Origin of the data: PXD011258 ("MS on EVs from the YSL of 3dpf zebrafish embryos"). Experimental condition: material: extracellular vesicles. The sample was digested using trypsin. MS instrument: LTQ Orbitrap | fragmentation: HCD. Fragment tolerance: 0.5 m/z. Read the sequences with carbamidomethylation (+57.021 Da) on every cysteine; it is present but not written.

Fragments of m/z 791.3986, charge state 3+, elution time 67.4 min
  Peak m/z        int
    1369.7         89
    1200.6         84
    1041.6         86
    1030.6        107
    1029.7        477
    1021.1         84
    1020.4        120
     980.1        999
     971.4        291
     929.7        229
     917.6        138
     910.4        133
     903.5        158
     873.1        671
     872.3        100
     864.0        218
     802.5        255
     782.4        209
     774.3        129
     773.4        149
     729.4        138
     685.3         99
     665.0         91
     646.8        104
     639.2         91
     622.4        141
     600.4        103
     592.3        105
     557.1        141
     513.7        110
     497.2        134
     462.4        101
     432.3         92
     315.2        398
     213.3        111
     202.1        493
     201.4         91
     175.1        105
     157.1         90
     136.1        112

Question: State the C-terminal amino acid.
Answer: Arginine, R.

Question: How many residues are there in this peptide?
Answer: 23 residues long.

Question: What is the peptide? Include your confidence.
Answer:
1. SNIVTIGTEGSICHTPVTTGTAR	high, 99%

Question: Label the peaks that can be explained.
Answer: 175.1 -> y1, 802.5 -> y8, 903.5 -> y9, 1200.6 -> y11, 729.4 -> y14²⁺, 873.1 -> y17²⁺, 929.7 -> y18²⁺, 980.1 -> y19²⁺, 1029.7 -> y20²⁺, 202.1 -> b2, 315.2 -> b3, 685.3 -> b7, 157.1 -> y1-H2O, 864.0 -> y17-H2O²⁺, 497.2 -> b5-H2O, 1041.6 -> b11-H2O

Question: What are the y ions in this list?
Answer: y1, y8, y9, y11, y14, y17, y18, y19 and y20.